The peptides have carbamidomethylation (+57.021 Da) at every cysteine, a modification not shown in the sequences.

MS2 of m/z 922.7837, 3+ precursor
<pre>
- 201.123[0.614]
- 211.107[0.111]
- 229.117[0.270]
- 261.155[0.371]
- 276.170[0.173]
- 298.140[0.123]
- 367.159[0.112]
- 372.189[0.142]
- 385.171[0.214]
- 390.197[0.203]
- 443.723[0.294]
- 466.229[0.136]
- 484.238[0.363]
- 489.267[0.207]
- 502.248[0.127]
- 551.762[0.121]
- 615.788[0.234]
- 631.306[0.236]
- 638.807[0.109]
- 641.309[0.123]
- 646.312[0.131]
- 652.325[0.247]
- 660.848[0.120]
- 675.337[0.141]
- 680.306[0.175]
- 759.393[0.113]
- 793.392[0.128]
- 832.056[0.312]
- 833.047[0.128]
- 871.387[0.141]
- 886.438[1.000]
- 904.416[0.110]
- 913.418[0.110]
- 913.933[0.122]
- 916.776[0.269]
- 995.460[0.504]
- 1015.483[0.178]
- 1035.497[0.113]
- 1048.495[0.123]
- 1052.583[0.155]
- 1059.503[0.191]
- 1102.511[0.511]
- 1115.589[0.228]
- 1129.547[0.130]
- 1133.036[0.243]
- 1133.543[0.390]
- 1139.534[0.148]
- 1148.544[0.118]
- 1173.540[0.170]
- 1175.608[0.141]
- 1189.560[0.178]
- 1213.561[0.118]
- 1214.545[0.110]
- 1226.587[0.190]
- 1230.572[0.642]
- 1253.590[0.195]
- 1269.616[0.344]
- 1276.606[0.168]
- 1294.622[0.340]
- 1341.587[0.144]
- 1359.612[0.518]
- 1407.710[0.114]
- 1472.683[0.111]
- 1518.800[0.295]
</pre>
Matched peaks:
m/z 201.12: a2
m/z 211.11: b2-18
m/z 229.12: b2
m/z 261.16: y2
m/z 276.17: internal-FK
m/z 298.14: b3-18
m/z 372.19: y3-18
m/z 385.17: b4-18
m/z 390.20: y3
m/z 443.72: y7(2+)
m/z 484.24: b5-18
m/z 489.27: y4
m/z 502.25: b5
m/z 551.76: y9(2+)
m/z 615.79: y11(2+)
m/z 631.31: b6-18
m/z 638.81: b12-18(2+)
m/z 652.33: y5
m/z 680.31: y12(2+)
m/z 759.39: b7-18
m/z 886.44: y7
m/z 916.78: precursor-18(3+)
m/z 995.46: y18(2+)
m/z 1015.48: y8
m/z 1059.50: y19(2+)
m/z 1102.51: y9
m/z 1129.55: b11-18
m/z 1133.04: y20(2+)
m/z 1133.54: y20(2+) isotope
m/z 1139.53: b21(2+)
m/z 1173.54: y10
m/z 1230.57: y11
m/z 1253.59: b23(2+)
m/z 1269.62: y23(2+)
m/z 1276.61: b12-18
m/z 1294.62: b12
m/z 1341.59: y12-18
m/z 1359.61: y12
m/z 1407.71: b13
m/z 1472.68: y13
Putative IDs:
#1 EVSSVFKPGESFIEGASEPHYVENK - secure, 99%
Modified residues: none; Chemical formula: C124H184N30O42; Calculated monoisotopic mass: 2765.3184 Da; Backbone bonds with an ion: 15 of 24; Measured neutral mass: 2765.329 Da

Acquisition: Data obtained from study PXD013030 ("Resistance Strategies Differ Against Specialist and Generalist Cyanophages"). Sample conditions: organism: Synechococcus; treatment: cyanophage infection. The proteins underwent trypsin digestion. Mass spectrometer: Q Exactive. Fragmentation method: HCD.